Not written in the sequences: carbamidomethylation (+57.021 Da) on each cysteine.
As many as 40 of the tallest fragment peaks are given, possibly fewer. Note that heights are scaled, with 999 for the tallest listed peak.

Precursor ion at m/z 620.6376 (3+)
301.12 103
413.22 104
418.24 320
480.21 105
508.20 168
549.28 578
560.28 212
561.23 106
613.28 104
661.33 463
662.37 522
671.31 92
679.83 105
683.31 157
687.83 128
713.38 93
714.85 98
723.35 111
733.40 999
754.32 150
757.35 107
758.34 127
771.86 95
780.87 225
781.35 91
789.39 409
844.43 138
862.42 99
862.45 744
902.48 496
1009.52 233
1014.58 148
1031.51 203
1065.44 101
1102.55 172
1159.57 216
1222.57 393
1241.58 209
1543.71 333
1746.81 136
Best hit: LWDANTGAELQTFEHK
Confidence: 99%
Modified residues: none | Molecular formula: C83H122N22O27 | Mass error: +3.2 ppm | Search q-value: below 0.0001 | Order taken from the database: N5-T6, E14-K16
Marked peaks: [(413.22, "y3"), (560.28, "y4"), (661.33, "y5"), (789.39, "y6"), (902.48, "y7"), (1031.51, "y8"), (1102.55, "y9"), (1159.57, "y10"), (687.83, "y12++"), (723.35, "y13++"), (780.87, "y14++"), (1746.81, "y15"), (758.34, "b7"), (714.85, "y13-NH3++"), (1543.71, "y14-NH3"), (771.86, "y14-H2O++"), (683.31, "b6-H2O"), (301.12, "int(DAN)")]

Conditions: Biological source: Adineta vaga. The sample: material: whole animal soluble protein extract. Enzyme used for proteolysis: trypsin. Instrument | timsTOF Pro.